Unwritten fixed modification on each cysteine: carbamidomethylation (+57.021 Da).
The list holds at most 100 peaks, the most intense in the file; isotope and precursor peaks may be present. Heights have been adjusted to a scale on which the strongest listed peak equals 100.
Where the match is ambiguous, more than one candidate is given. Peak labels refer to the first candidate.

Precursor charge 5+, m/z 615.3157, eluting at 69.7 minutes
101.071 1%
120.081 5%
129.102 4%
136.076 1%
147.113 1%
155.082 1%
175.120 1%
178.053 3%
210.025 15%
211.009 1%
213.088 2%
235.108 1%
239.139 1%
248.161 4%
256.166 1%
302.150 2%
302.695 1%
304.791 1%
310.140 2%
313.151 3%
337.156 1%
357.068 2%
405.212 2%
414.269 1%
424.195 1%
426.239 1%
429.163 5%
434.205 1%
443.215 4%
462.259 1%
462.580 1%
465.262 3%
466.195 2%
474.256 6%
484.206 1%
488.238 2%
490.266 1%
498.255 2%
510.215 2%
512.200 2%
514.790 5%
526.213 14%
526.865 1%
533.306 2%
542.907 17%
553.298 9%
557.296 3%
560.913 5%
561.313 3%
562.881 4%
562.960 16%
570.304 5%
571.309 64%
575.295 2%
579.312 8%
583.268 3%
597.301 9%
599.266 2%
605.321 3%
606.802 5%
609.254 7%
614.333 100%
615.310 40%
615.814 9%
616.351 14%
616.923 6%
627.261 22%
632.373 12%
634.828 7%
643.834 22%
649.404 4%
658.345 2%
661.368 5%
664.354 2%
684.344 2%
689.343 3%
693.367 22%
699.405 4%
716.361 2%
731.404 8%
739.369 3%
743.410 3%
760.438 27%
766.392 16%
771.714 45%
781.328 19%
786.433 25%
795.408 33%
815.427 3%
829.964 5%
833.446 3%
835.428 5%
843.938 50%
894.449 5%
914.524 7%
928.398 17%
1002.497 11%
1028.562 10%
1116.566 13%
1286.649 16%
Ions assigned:
m/z 147.113: y(1) +K
m/z 248.161: y(2) +T
m/z 474.256: y(4) +PE
m/z 571.309: y(5) +P
m/z 699.405: y(6) +K
m/z 786.433: y(7) +S
m/z 914.524: y(8) +K
m/z 1028.562: y(9) +N
m/z 514.790: y(9)++
m/z 579.312: y(10)++ +E
m/z 1286.649: y(11) +E
m/z 643.834: y(11)++
m/z 693.367: y(12)++ +V
m/z 462.580: y(12)+++
m/z 795.408: y(14)++ +GF
m/z 843.938: y(15)++ +P
m/z 562.960: y(15)+++
m/z 894.449: y(16)++ +T
m/z 1002.497: y(18)++ +TD
m/z 739.369: y(20)+++ +PD
m/z 771.714: y(21)+++ +P
m/z 414.269: b(4)
m/z 632.373: b(6) +FA
m/z 760.438: b(7) +Q
m/z 129.102: y(1)-H2O
m/z 553.298: y(5)-H2O
m/z 570.304: y(10)-H2O++
m/z 634.828: y(11)-H2O++
m/z 743.410: b(7)-NH3
m/z 155.082: internal PG
m/z 213.088: internal PD
m/z 235.108: internal SF
m/z 302.150: internal PGF
m/z 310.140: internal PPD
m/z 405.212: internal VSFA
m/z 429.163: internal PDTD
m/z 434.205: internal SFAQ
m/z 526.213: internal PPDTD
m/z 627.261: internal PPDTDT
m/z 101.071: imm Q
m/z 120.081: imm F
Plausible peptides:
1) VKVSFAQPPDTDTPGFVEENKSKPPETK (confident)
Molecular formula: C137H214N34O46 | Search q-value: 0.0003 | Residues whose order the peaks leave open: V1-S4, F5-A6, P9-D10, T11-D12, G15-F16, P25-E26

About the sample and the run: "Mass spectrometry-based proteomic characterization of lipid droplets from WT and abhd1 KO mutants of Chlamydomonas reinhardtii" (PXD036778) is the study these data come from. Source organism: Chlamydomonas reinhardtii. Experimental condition: material: isolated lipid droplets; treatment: nitrogen starvation; genotype: abhd1-1 knockout. Cleaved with trypsin. The mass spectrometer was Q Exactive HF.